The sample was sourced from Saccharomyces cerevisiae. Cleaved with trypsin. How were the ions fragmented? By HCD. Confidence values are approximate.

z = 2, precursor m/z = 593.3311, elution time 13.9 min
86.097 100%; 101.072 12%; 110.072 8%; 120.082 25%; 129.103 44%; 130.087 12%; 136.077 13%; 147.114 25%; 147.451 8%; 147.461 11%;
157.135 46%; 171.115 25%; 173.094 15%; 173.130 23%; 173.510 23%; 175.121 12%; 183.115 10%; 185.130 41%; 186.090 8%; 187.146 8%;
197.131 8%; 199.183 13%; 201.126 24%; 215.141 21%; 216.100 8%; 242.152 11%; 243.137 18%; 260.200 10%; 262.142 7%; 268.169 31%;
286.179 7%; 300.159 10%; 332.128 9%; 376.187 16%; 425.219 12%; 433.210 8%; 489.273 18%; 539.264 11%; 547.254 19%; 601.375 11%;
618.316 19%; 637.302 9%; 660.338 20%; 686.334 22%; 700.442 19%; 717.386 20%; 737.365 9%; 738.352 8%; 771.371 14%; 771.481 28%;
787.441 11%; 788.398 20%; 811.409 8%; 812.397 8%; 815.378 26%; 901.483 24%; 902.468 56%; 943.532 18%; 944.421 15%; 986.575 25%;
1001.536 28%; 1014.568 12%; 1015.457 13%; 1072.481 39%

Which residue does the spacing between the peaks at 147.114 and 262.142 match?
Observed difference: 115.028. Matching residue: aspartate (D). Residue mass: 115.027.

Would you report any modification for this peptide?
Modifications to report: none.

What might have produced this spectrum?
ALVGQVEINDK (prob. 90%); alternatively IEGVNAIEVNK (prob. 5%)
The evidence is split between these peptides.

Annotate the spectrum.
86.097 → imm L/I
902.468 → y8+
157.135 → a2+
129.103 → y1-H2O+
185.130 → b2+
1001.536 → y9+
147.114 → y1+
717.386 → y6+
618.316 → y5+
489.273 → y4+
376.187 → y3+
130.087 → y1-NH3+
101.072 → imm Q
262.142 → y2+

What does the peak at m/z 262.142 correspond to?
The peak at m/z 262.142 is the ion y2+, which here means the last 2 residues (DK), charge 1+.

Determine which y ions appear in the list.
y1, y2, y3, y4, y5, y6, y8 and y9.

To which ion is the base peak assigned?
The peak at m/z 86.097 belongs to imm L/I, i.e. the immonium ion of leucine or isoleucine.

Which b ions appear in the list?
b2.